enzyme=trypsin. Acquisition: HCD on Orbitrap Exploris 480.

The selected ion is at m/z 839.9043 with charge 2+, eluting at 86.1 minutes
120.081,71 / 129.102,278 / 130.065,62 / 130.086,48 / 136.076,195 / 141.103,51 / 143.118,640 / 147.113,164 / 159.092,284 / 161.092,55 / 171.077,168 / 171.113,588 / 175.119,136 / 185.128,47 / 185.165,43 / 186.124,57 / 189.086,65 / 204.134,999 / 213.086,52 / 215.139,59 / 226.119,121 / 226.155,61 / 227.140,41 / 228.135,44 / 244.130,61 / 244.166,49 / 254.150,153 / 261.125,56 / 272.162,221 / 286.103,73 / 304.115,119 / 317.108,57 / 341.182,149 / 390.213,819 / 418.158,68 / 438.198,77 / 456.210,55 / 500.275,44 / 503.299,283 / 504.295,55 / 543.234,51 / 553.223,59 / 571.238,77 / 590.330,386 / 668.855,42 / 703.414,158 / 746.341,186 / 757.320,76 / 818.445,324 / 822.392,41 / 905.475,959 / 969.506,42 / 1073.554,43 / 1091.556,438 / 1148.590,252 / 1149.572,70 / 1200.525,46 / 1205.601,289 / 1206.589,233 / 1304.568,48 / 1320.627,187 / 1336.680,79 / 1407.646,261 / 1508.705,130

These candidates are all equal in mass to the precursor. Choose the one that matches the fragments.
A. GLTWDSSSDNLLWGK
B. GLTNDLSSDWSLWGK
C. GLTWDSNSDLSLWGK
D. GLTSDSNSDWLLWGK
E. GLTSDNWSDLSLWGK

E, peptide GLTSDNWSDLSLWGK. The counts of b and y ions that match are 8 for A, 9 for B, 12 for C, 10 for D and 15 for E.

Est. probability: 0.99
Peak annotations: y1 147.113, y2 204.134, y3 390.213, y4 503.299, y5 590.330, y6 703.414, y7 818.445, y8 905.475, y9 1091.556, y10 1205.601, y11 1320.627, y12 1407.646, y13 1508.705, b2 171.113, b3 272.162, y1-18 129.102, y1-17 130.086, y2-18 186.124, y9-18 1073.554, y13-17^2+ 746.341, b3-18 254.150, b4-18 341.182, b5-18 456.210, b6-17 571.238, b7-17 757.320, a2 143.118, a3 244.166, internal TS-28 161.092, internal TS-18 171.077, internal TS 189.086, internal LT 215.139, internal TSD-18 286.103, internal TSD 304.115, internal SDN 317.108, internal TSDN 418.158, imm. W 159.092